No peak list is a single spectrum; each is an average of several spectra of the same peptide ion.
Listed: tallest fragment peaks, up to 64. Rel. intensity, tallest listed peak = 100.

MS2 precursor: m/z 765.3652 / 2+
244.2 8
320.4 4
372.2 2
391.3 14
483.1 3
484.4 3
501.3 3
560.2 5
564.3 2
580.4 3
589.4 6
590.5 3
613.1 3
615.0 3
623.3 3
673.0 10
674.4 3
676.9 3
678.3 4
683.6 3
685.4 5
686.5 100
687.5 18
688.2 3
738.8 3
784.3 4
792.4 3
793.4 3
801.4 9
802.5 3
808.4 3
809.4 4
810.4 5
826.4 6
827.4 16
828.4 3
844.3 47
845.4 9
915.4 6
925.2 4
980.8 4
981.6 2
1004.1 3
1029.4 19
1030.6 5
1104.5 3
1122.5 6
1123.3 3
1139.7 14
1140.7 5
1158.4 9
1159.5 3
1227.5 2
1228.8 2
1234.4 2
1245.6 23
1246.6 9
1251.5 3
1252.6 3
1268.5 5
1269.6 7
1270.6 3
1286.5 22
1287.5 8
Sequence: ANVSENNDPPTFPK, probability 99%
Chemical formula: C66H100N18O24; Intensity explained: 83%; Backbone bonds with an ion: 10 of 13; Protein: Protein app1 (app1, Q9P7E8); Protein positions: 426-439; Protein's organism: Schizosaccharomyces pombe; Stretches of unproven order: A1-N2, P10-T11, P13-K14
Assignments: 244.2 = y2, 391.3 = y3, 589.4 = y5, 686.5 = y6, 801.4 = y7, 915.4 = y8, 1029.4 = y9, 1158.4 = y10, 1245.6 = y11, 623.3 = y11(2+), 673.0 = y12(2+), 372.2 = b4, 501.3 = b5, 844.3 = b8, 1139.7 = b11, 1286.5 = b12, 784.3 = y7-17, 1227.5 = y11-18, 483.1 = b5-18, 484.4 = b5-17, 826.4 = b8-18, 827.4 = b8-17, 1122.5 = b11-17, 1268.5 = b12-18, 1269.6 = b12-17, 590.5 = y5+i, 687.5 = y6+i, 802.5 = y7+i, 828.4 = b8-17+i, 845.4 = b8+i, 1030.6 = y9+i, 1123.3 = b11-17+i, 1140.7 = b11+i, 1159.5 = y10+i, 1246.6 = y11+i, 1270.6 = b12-17+i, 1287.5 = b12+i

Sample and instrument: Sample source (organism): Schizosaccharomyces pombe. Precursors were fragmented using CID. Fragments were measured at unit resolution, so match them within 0.5 m/z.